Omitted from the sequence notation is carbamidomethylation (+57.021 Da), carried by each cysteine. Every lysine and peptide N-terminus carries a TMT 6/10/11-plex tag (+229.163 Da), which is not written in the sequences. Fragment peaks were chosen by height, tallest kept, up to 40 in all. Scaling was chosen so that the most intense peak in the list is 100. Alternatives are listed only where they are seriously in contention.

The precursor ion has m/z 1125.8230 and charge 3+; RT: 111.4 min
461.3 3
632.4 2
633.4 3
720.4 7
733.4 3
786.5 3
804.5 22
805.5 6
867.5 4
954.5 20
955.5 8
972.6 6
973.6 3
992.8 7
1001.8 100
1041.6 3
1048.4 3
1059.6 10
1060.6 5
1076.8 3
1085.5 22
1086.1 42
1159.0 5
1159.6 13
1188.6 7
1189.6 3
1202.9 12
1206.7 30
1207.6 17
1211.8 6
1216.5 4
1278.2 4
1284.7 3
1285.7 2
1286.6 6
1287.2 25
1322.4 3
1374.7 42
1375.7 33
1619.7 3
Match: ADTDTAPASFPAPGCCENCGISFSGDGTQR
Confidence: 90%
PTMs: only the fixed ones
Chemical formula: C135[13C]4H212N39[15N]O52S3
Calculated mass: 3374.4441 Da
Precursor mass error: +0.9 ppm
Matched intensity: 79%
Protein match: Methyl-CpG-binding domain protein 1 (MBD1, Q9UIS9)
Observed mass: 3374.447 Da
Order not shown by the fragments: A1-D4, P7-A8, P11-A12, P13-N18, C19-I21, G25-D26, G27-R30
Identified fragments:
461.3 3 y(4)
632.4 2 b(4)
633.4 3 y(6)
720.4 7 y(7)
733.4 3 b(5)
786.5 3 b(6)-18
804.5 22 b(6)
805.5 6 b(6) isotope
867.5 4 y(8)
954.5 20 y(9)
955.5 8 y(9) isotope
972.6 6 b(8)
973.6 3 b(8) isotope
992.8 7 n/a
1001.8 100 y(18)(2+)
1041.6 3 b(9)-18
1048.4 3 n/a
1059.6 10 b(9)
1060.6 5 b(9) isotope
1076.8 3 n/a
1085.5 22 y(20)(2+)
1086.1 42 n/a
1159.0 5 y(21)(2+)
1159.6 13 n/a
1188.6 7 b(10)-18
1189.6 3 b(10)-18 isotope
1202.9 12 y(22)(2+) or b(21)-18(2+)
1206.7 30 b(10)
1207.6 17 b(10) isotope
1211.8 6 b(21)(2+)
1216.5 4 n/a
1278.2 4 n/a
1284.7 3 y(12)
1285.7 2 n/a
1286.6 6 y(24)(2+)
1287.2 25 n/a
1322.4 3 y(25)(2+)
1374.7 42 b(12)
1375.7 33 b(12) isotope
1619.7 3 n/a

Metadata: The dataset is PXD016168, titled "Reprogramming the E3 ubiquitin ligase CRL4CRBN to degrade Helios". Taxonomy: Homo sapiens. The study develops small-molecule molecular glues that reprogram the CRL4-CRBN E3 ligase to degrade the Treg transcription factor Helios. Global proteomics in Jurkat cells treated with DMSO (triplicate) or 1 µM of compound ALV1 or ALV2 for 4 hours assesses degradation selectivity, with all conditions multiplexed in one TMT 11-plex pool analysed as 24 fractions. Sample details: run type: fraction series; strain: Jurkat; material: cells; health: T-cell acute lymphoblastic leukemia cell line; time: 4 hours; tmt channels: vehicle (DMSO) x3, ALV1 1 µM, ALV2 1 µM; fraction: 24. For digestion, trypsin was used. Acquired on Orbitrap Fusion Lumos with CID. Fragment masses are of low resolution, good to about 0.5 m/z.